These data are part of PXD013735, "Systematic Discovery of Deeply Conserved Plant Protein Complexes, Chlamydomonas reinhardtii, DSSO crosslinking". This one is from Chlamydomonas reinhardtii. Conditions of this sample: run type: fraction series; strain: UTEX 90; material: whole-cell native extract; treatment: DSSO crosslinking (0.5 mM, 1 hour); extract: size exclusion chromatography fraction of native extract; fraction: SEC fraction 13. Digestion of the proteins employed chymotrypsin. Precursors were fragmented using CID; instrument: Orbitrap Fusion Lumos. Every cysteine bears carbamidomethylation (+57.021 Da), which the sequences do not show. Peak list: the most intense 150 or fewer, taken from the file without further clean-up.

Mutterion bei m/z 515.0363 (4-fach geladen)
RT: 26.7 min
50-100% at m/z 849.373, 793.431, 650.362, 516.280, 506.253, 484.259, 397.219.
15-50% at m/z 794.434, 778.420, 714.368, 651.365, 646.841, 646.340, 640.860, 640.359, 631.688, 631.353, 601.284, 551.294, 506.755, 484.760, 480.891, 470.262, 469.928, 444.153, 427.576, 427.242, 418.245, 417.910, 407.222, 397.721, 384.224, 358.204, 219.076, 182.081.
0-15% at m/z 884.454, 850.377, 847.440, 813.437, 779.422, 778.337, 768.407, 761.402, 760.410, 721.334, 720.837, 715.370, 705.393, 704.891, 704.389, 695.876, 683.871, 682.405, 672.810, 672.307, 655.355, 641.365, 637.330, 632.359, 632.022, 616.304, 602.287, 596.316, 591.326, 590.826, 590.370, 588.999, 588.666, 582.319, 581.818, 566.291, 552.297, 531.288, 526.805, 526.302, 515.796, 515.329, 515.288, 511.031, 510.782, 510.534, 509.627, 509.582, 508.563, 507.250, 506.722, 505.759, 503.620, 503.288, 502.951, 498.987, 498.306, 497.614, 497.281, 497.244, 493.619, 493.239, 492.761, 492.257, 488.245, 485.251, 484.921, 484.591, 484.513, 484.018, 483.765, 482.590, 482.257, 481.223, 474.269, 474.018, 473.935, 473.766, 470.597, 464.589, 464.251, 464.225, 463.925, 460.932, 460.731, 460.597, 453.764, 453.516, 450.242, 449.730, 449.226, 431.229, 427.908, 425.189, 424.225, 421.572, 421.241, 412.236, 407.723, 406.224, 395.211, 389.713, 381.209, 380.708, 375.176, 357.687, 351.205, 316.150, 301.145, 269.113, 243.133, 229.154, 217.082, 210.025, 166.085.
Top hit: RAVPIRKDDEVQVTRGAF
Match probability: 0.90
Other candidates: none close
Mods: none; Formula: C89H149N29O27; Protein's organism: Chlamydomonas reinhardtii; Termini: one end was not made by the enzyme
What each peak is: y6 (650.362) | b17+++ M+1 (631.688) | y5 (551.294) | b12+++ (469.928) | b11++ (640.359) | b11+++ (427.242) | b17+++ (631.353) | b11++ M+1 (640.860) | y7 (778.420) | y6 M+1 (651.365) | b11+++ M+1 (427.576) | b12+++ M+1 (470.262) | b17+++ M+2 (632.022) | b13+++ (502.951) | y7-H2O++ (380.708) | b12++ (704.389) | b13+++ M+1 (503.288) | parent-NH3++++ (510.782) | y7-H2O (760.410) | y5 M+1 (552.297) | b17+++ M+3 (632.359) | parent-NH3++++ M+1 (511.031) | b12++ M+1 (704.891) | b12+++ M+2 (470.597) | y7 M+1 (779.422) | b15+++ (588.666) | b10-H2O++ (581.818) | b10++ (590.826) | y7++ (389.713) | b10++ M+1 (591.326) | b9++ (526.302) | b11+++ M+2 (427.908) | b11++ M+2 (641.365) | b9+++ (351.205) | b13+++ M+2 (503.620) | b15+++ M+1 (588.999) | y7-H2O++ M+1 (381.209) | y4 (450.242) | parent-H2O++++ (510.534) | b10-H2O++ M+1 (582.319) | b12-NH3++ (695.876) | b12++ M+2 (705.393) | b9++ M+1 (526.805) | y1 (166.085)